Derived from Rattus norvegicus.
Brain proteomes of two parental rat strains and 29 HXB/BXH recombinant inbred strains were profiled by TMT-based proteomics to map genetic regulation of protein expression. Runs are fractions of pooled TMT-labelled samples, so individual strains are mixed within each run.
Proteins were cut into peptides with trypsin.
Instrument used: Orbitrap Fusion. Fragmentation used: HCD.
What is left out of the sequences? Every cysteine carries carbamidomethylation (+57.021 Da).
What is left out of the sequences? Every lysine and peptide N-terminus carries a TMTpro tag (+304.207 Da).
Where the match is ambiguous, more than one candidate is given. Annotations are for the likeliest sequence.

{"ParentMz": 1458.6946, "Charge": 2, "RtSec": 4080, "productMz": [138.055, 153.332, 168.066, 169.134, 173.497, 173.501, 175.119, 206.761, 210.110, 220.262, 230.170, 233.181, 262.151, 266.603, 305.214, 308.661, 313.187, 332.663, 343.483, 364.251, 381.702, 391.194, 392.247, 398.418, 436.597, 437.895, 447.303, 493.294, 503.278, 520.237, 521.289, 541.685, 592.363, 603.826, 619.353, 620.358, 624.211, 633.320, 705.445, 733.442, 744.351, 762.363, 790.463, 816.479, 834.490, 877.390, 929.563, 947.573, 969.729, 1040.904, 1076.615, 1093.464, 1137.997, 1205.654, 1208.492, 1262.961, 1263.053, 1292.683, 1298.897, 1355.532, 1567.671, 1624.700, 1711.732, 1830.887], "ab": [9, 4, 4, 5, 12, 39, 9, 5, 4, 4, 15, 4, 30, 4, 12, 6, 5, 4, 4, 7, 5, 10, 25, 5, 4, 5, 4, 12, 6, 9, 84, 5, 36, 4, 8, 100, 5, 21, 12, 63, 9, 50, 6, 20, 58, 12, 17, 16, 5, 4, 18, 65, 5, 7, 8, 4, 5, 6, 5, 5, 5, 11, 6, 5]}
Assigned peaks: b3 = 620.36, b2 = 521.29, y9 = 1093.46, b4 = 733.44, b5 = 834.49, y6 = 762.36, a3 = 592.36, y2 = 262.15, b1 = 392.25, y5 = 633.32, b5-H2O = 816.48, b7 = 1076.62, b6-H2O = 929.56, b6 = 947.57, a4 = 705.45, y7 = 877.39, a2 = 493.29, intact tag = 305.21, y14 = 1624.70, y3 = 391.19, y4 = 520.24, y1 = 175.12, y6-H2O = 744.35, y10 = 1208.49, b8 = 1205.65, a1 = 364.25, b9 = 1292.68, y15 = 1711.73, b2-H2O = 503.28, y13 = 1567.67
Interpretation: SEVITIEESGPVYDSEDELEESR (0.99)
Chemical formula: C117[13C]7H195N27[15N]2O51; Theoretical neutral mass: 2915.3732 Da; Explained intensity: 78%; Bonds covered: 19 of 22; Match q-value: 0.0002; Species: Rattus norvegicus; Measured neutral mass: 2915.375 Da; Order taken from the database: P11-Y13, S15-E16